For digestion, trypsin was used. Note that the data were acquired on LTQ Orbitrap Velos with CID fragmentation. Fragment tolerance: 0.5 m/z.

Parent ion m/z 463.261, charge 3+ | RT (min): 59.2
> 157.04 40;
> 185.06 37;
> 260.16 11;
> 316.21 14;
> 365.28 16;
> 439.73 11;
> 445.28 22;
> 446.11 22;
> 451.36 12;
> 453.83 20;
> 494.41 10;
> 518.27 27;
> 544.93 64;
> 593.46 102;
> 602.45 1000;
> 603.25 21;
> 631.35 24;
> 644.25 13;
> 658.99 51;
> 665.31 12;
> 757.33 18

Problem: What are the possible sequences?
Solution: ALDTDKIIEELK
Assignment confidence: 0.99

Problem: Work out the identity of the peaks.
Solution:
m/z 157.04: a2
m/z 185.06: b2
m/z 260.16: y2
m/z 518.27: y4
m/z 544.93: y9^2
m/z 593.46: y10-18^2
m/z 602.45: y10^2
m/z 631.35: y5
m/z 644.25: b6
m/z 658.99: y11^2
m/z 757.33: b7

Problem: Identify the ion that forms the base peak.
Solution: m/z: 602.45 | Ion: y10^2 | Description: the last 10 residues (DTDKIIEELK), charge 2+

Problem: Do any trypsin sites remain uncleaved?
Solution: The enzyme failed to cut after K6, giving a count of 1.